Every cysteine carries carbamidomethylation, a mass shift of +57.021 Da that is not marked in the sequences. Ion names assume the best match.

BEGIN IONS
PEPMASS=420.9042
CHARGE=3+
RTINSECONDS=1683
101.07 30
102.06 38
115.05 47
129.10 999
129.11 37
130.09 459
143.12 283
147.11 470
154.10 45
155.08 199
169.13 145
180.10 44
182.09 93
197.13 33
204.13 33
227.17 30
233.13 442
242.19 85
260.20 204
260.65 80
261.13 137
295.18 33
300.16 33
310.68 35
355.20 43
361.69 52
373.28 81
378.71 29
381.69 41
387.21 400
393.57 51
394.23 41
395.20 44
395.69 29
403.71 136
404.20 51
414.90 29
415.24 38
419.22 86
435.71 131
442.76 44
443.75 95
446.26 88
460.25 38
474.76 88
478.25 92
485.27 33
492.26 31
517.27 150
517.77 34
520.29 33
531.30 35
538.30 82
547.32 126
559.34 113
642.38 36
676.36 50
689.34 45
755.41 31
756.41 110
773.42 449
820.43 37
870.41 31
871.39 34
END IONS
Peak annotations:
147.11  y1 +K
260.20  y2 +L
373.28  y3 +I
559.34  y5 +GE
820.43  y7 +NM(+15.99)
474.76  y8 2+ +K
531.30  y9 2+ +L
129.10  y1-H2O
130.09  y1-NH3
242.19  y2-H2O
642.38  y6-CH4SO
442.76  y8-CH4SO 2+
182.09  b2-H2O
295.18  b3-H2O
538.30  b5-NH3
870.41  b8-H2O
871.39  b8-NH3
435.71  b8-H2O 2+
492.26  b9-H2O 2+
101.07  a1
414.90  prec-H2O 3+
415.24  prec-NH3 3+
300.16  int GEI
102.06  imm(E)
First choice: QALKNM(+15.99)GEILK, secure
PTMs: oxidation on M6 | Molecular formula: C54H97N15O17S | Monoisotopic mass: 1259.6908 Da | Error: +0.0 ppm | Explained intensity: 45% | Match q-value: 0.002 | Protein: 2-iminobutanoate/2-iminopropanoate deaminase (RIDA, P52758) | Protein's organism: Homo sapiens | Observed mass: 1259.691 Da

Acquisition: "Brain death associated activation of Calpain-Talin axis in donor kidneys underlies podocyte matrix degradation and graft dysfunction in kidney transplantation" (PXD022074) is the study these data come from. Taxonomy: Homo sapiens. Sample conditions: run type: fraction series; material: kidney cortex biopsy, pooled; fraction: gel slice 23. Digestion enzyme: trypsin. Instrument used: Q Exactive HF.